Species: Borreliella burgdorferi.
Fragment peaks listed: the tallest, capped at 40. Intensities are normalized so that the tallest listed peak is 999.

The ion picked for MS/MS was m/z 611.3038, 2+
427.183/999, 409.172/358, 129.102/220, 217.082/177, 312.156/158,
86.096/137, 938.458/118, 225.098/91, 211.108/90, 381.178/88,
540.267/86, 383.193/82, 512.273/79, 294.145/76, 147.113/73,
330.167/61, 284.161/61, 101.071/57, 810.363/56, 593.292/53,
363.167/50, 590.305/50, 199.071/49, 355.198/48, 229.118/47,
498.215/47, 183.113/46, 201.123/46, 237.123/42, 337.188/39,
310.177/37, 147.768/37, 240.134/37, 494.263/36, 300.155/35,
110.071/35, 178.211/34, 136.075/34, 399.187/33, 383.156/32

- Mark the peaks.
  147.113 -> y1, 310.177 -> y2, 810.363 -> y6, 938.458 -> y7, 284.161 -> b2, 129.102 -> y1-H2O, 86.096 -> L/I immonium, 101.071 -> Q immonium, 136.075 -> Y immonium

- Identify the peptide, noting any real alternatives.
    (ac)-IQKQQDEYK (90%)

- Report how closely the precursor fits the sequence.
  -8.7 ppm, based on a calculated m/z of 611.3091.

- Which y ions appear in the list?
  y1, y2, y6 and y7.

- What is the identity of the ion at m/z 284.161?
  mz=284.161; ion=b2; description=the first 2 residues (IQ), charge 1+

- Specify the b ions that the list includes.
  b2.